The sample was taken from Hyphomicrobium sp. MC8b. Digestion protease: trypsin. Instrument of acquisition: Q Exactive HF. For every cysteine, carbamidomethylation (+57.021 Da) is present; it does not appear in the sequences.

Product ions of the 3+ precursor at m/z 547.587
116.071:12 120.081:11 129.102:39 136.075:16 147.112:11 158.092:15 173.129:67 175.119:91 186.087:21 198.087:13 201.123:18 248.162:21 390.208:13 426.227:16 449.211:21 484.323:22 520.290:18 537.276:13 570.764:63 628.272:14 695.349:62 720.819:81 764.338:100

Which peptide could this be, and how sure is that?
LSGQDCERGTFSQR
Reliability: 99%

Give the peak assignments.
{"764.338": "y13^2", "175.119": "y1", "720.819": "y12^2", "173.129": "a2", "570.764": "y9^2", "695.349": "y6", "186.087": "internal GQ", "201.123": "b2", "426.227": "y7^2", "158.092": "y1-17", "628.272": "y10^2", "390.208": "y3", "537.276": "y4", "120.081": "imm(F)"}

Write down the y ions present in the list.
y1, y3, y4, y6, y7, y9, y10, y12 and y13.

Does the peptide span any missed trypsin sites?
The chain stayed uncut after R8, which makes 1.